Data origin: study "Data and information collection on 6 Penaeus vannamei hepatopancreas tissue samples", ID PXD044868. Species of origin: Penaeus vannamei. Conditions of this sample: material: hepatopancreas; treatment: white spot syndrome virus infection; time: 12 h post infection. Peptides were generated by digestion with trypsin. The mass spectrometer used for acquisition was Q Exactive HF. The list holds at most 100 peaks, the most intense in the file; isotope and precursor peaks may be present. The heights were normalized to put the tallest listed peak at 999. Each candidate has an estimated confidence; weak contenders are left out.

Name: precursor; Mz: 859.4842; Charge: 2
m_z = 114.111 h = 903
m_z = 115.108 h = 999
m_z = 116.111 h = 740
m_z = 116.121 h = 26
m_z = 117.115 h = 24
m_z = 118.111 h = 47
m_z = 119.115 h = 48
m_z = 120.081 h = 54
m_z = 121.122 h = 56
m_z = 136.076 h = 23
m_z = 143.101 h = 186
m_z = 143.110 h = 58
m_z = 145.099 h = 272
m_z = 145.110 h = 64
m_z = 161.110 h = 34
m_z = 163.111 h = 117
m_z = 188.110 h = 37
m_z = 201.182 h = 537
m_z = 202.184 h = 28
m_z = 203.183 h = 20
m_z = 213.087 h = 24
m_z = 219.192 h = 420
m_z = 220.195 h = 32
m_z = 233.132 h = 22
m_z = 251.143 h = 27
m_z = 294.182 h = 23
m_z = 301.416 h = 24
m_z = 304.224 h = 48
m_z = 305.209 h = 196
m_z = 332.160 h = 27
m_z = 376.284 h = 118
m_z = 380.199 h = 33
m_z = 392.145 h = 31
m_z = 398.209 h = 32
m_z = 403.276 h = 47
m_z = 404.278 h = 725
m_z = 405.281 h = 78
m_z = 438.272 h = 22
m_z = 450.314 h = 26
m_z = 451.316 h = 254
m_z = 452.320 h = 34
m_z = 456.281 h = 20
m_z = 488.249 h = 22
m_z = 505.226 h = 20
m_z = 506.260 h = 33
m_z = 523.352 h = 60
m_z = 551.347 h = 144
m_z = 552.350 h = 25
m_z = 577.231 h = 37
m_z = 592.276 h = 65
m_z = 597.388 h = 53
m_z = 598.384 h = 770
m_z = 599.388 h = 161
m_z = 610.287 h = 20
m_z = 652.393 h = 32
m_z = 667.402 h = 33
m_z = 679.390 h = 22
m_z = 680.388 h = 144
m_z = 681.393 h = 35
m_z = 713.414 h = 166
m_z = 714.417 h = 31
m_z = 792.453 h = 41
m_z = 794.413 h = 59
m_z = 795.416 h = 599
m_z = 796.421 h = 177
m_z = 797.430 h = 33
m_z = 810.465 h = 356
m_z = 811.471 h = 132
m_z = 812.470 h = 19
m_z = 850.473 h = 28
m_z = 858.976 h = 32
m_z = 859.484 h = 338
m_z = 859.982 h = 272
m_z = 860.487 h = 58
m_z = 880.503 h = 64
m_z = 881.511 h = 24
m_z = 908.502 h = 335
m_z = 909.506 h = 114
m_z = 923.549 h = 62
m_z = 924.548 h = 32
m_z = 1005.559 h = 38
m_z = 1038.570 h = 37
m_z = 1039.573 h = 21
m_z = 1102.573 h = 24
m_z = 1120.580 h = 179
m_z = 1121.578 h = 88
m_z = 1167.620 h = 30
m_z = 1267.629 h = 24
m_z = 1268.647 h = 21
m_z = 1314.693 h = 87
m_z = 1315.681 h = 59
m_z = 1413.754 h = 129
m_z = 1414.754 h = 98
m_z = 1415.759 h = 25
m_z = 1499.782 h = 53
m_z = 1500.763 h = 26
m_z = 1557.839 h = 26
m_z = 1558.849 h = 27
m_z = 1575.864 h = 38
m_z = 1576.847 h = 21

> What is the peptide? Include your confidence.
[iTRAQ8plex]-VFEDLPN[Deamidated]FK[iTRAQ8plex] [confident, 99%]

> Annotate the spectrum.
114.111 (reporter ion); 115.108 (reporter ion); 116.111 (reporter ion); 116.121 (reporter ion); 117.115 (reporter ion); 118.111 (reporter ion); 119.115 (reporter ion); 121.122 (reporter ion); 213.087 (internal PN[Deamidated]); 305.209 (tag ion); 376.284 (a1); 392.145 (internal FED); 404.278 (b1); 405.281 (b1 M+1); 451.316 (y1); 452.320 (y1 M+1); 505.226 (internal FEDL); 523.352 (a2); 551.347 (b2); 552.350 (b2 M+1); 598.384 (y2); 599.388 (y2 M+1); 652.393 (a3); 680.388 (b3); 681.393 (b3 M+1); 713.414 (y3); 714.417 (y3 M+1); 792.453 (y4-H2O); 795.416 (b4); 796.421 (b4 M+1); 797.430 (b4 M+2); 810.465 (y4); 811.471 (y4 M+1); 812.470 (y4 M+2); 850.473 (precursor-H2O++); 859.484 (precursor++); 859.982 (precursor++ M+1); 860.487 (precursor++ M+2); 880.503 (a5); 881.511 (a5 M+1); 908.502 (b5); 909.506 (b5 M+1); 923.549 (y5); 924.548 (y5 M+1); 1005.559 (b6); 1038.570 (y6); 1039.573 (y6 M+1); 1102.573 (b7-H2O); 1120.580 (b7); 1121.578 (b7 M+1); 1167.620 (y7); 1267.629 (b8); 1314.693 (y8)

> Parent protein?
Hemocyanin V4 (A0A0G2YAK1), residues 654 to 662; it is shared, with other genes numbering 9.

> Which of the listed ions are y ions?
y1, y2, y3, y4, y5, y6, y7 and y8.

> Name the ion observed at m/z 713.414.
Peak m/z 713.414 -> y3: the last 3 residues (NFK), charge 1+.

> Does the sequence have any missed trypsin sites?
Zero missed sites.